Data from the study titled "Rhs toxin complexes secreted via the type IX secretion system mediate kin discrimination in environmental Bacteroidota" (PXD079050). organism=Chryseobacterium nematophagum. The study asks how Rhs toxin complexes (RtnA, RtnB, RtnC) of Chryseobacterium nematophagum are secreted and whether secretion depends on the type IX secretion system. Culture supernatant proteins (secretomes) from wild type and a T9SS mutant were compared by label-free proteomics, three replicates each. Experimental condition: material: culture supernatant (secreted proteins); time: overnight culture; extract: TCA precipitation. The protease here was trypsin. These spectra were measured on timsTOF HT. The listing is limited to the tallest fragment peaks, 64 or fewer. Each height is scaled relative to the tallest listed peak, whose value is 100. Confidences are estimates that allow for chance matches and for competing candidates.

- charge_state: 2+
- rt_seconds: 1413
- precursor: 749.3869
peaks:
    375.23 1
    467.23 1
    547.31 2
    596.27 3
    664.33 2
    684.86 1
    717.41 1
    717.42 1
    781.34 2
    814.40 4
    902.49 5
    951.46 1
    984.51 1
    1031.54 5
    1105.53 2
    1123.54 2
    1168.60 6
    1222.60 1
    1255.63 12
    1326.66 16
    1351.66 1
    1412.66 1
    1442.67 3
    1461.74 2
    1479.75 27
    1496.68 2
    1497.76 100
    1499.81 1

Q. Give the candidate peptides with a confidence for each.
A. EISHEGQGLTAVEK
Reliability: 99%

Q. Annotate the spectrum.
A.
y3 375.23
b4 467.23
y5 547.31
b5 596.27
y13^2 684.86
y7 717.42
b7 781.34
y9 902.49
b9 951.46
y10 1031.54
b11-H2O 1105.53
b11 1123.54
y11 1168.60
b12 1222.60
y12 1255.63
b13 1351.66
prec 1497.76